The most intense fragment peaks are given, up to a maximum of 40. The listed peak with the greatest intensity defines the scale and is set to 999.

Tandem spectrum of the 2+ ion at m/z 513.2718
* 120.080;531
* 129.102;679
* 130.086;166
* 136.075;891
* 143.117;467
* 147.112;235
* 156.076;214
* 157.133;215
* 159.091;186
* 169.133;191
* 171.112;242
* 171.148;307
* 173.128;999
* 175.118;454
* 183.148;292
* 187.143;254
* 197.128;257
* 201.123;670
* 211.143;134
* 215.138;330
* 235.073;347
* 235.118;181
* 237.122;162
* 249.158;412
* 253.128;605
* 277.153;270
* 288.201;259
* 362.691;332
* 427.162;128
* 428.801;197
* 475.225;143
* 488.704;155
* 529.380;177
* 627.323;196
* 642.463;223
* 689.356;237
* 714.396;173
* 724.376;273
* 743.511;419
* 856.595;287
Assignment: SITPLGGFPH
Conf.: 99%
Modified residues: none | Elemental formula: C48H72N12O13 | Theoretical neutral mass: 1024.5342 Da | Error: -5.0 ppm | Bond coverage: 5 of 9 | Protein: Large ribosomal subunit protein uL3-like (Rpl3l, E9PWZ3) | Order taken from the database: S1-I2, L5-F8
Explained peaks:
  120.080 Imm-F
  156.076 y1
  173.128 a2
  201.123 b2
  235.118 y2-H2O
  253.128 y2
  362.691 y7++
  627.323 y6
  724.376 y7

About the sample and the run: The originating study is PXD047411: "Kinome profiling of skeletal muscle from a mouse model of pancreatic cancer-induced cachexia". Sample origin: Mus musculus. Experimental condition: strain: C57BL/6J; material: quadriceps muscle; extract: multiplexed kinase inhibitor bead enrichment. The enzyme used for digestion was trypsin. Spectra from Q Exactive HF, fragmentation method HCD.